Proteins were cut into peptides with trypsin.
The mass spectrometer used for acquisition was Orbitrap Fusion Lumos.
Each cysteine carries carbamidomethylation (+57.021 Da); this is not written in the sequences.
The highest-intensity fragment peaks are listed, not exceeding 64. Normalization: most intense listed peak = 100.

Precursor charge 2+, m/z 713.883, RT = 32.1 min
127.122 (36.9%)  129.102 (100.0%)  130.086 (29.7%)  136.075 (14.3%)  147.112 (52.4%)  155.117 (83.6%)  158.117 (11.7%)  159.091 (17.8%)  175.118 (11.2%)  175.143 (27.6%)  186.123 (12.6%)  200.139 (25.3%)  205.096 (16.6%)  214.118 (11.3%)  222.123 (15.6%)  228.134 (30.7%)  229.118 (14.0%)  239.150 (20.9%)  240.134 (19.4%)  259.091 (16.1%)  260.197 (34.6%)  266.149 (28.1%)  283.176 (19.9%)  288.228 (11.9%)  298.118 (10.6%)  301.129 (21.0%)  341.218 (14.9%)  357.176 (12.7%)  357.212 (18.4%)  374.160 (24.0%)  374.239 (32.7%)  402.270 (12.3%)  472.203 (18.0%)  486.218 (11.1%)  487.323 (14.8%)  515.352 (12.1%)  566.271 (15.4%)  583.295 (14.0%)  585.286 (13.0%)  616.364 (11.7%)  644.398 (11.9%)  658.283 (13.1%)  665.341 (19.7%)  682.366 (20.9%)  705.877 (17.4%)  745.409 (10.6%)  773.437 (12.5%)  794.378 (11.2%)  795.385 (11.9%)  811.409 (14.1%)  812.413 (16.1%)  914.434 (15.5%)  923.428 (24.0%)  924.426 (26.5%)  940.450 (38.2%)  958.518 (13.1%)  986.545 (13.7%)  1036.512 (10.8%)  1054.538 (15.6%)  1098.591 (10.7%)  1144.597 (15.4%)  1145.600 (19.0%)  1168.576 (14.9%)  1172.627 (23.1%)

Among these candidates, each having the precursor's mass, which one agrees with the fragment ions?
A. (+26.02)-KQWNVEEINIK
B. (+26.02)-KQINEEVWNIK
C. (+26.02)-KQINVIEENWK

Best fit: A

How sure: 0.90
Interpreted peaks: 127.122 [a1], 129.102 [y1-H2O], 130.086 [y1-NH3], 147.112 [y1], 155.117 [b1], 159.091 [W immonium], 186.123 [internal NV-CO], 200.139 [internal IN-CO], 214.118 [internal NV], 228.134 [internal IN], 229.118 [internal VE], 259.091 [internal EE], 260.197 [y2], 266.149 [b2-NH3], 283.176 [b2], 301.129 [internal WN], 341.218 [internal INI], 357.176 [internal EIN], 357.212 [y3-NH3], 374.239 [y3], 472.203 [internal NVEE], 486.218 [internal EEIN], 487.323 [y4], 566.271 [b4-NH3], 583.295 [b4], 616.364 [y5], 665.341 [b5-NH3], 682.366 [b5], 745.409 [y6], 794.378 [b6-NH3], 811.409 [b6], 923.428 [b7-NH3], 924.426 [b7-NH3 isotope], 940.450 [b7], 958.518 [y8], 1036.512 [b8-NH3], 1144.597 [y9], 1145.600 [y9 isotope]